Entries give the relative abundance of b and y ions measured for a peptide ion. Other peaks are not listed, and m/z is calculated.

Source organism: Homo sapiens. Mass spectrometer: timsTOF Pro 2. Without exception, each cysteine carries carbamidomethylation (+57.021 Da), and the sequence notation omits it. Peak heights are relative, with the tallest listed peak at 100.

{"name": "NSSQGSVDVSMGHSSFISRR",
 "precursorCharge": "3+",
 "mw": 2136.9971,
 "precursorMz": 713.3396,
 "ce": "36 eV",
 "peaks": [[202.082,53,"b2"],[417.173,72,"b4"],[632.814,100,"y11²⁺"],[682.349,44,"y12²⁺"],[739.862,76,"y13²⁺"],[789.396,40,"y14²⁺"],[832.912,46,"y15²⁺"],[861.423,89,"y16²⁺"],[925.452,54,"y17²⁺"],[968.968,16,"y18²⁺"],[1012.484,52,"y19²⁺"]]}

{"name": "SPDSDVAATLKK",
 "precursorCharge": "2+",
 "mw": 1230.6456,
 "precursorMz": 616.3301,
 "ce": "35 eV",
 "peaks": [[300.119,100,"b3"],[489.340,48,"y4"],[502.178,86,"b5"],[560.377,57,"y5"],[601.246,36,"b6"],[631.414,80,"y6"],[730.482,82,"y7"],[743.321,49,"b8"],[844.368,23,"b9"],[845.509,53,"y8"],[932.541,66,"y9"],[957.452,58,"b10"],[1047.568,51,"y10"],[1144.621,35,"y11"]]}

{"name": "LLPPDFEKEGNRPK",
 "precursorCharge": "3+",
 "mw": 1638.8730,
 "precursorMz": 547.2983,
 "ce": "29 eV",
 "peaks": [[571.331,30,"y5"],[658.833,46,"y11²⁺"],[700.374,36,"y6"],[707.360,100,"y12²⁺"],[763.902,30,"y13²⁺"],[828.469,19,"y7"],[957.511,32,"y8"],[1219.607,22,"y10"]]}

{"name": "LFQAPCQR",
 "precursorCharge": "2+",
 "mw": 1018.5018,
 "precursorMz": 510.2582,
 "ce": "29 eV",
 "peaks": [[389.218,28,"b3"],[463.208,40,"y3"],[557.308,60,"b5"],[560.261,100,"y4"],[631.298,49,"y5"],[759.357,96,"y6"],[906.425,38,"y7"]]}

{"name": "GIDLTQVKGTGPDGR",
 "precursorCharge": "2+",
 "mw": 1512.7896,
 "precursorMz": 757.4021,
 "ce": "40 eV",
 "peaks": [[286.140,47,"b3"],[399.224,20,"b4"],[444.220,53,"y4"],[500.271,61,"b5"],[501.242,44,"y5"],[602.289,34,"y6"],[628.330,63,"b6"],[659.311,62,"y7"],[727.398,55,"b7"],[787.406,46,"y8"],[886.474,30,"y9"],[912.515,100,"b9"],[1014.533,30,"y10"],[1115.580,37,"y11"],[1282.664,36,"b13"],[1343.691,32,"y13"]]}

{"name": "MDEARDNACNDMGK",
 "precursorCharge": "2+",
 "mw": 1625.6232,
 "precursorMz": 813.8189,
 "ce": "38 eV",
 "peaks": [[450.202,92,"y4"],[718.282,18,"b6"],[832.325,100,"b7"],[903.362,94,"b8"],[1292.463,78,"b11"]]}

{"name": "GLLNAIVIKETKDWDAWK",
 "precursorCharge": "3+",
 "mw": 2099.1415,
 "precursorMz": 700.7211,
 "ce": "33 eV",
 "peaks": [[284.197,24,"b3"],[398.240,16,"b4"],[404.229,28,"y3"],[469.277,32,"b5"],[525.256,33,"y8²⁺"],[526.329,35,"b10²⁺"],[582.361,31,"b6"],[589.777,32,"y9²⁺"],[653.825,44,"y10²⁺"],[681.429,27,"b7"],[698.414,37,"b13²⁺"],[705.336,69,"y5"],[710.367,26,"y11²⁺"],[759.901,26,"y12²⁺"],[794.513,15,"b8"],[816.443,62,"y13²⁺"],[820.362,33,"y6"],[851.962,51,"y14²⁺"],[908.983,100,"y15²⁺"],[922.608,21,"b9"],[948.457,10,"y7"],[965.525,40,"y16²⁺"],[1049.505,38,"y8"],[1051.651,5,"b10"],[1178.548,16,"y9"],[1306.643,4,"y10"]]}